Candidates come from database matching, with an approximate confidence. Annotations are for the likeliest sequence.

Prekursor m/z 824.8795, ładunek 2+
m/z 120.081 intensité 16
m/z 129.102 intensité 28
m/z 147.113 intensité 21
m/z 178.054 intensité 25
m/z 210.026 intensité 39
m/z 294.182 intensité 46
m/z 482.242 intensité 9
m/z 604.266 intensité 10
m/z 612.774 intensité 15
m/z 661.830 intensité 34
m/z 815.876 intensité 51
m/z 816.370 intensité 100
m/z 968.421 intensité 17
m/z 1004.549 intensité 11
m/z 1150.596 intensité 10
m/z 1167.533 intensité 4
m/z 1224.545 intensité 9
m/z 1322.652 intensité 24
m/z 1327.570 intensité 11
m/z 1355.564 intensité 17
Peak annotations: 147.11 -> y1 +K, 294.18 -> y2 +F, 482.24 -> y4 +GM, 968.42 -> b7, 1224.55 -> b10 +AQG, 612.77 -> b10^2+, 1355.56 -> b11 +M, 129.10 -> y1-H2O, 604.27 -> b10-NH3^2+, 815.88 -> prec-H2O^2+, 816.37 -> prec-NH3^2+, 120.08 -> immonium F
Sequence: QYQYRNDAQGMFK
Probability correct: 90%
Runners-up: n/a
Molecular formula: C72H105N21O22S | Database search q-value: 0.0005 | Species: Pseudomonas putida | Stretches of unproven order: Q1-D7, A8-Q9

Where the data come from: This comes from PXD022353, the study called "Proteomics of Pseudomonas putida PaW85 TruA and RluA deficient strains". The sample was obtained from Pseudomonas putida KT2440. Proteolytic enzyme: trypsin. Note that the instrument was LTQ Orbitrap XL.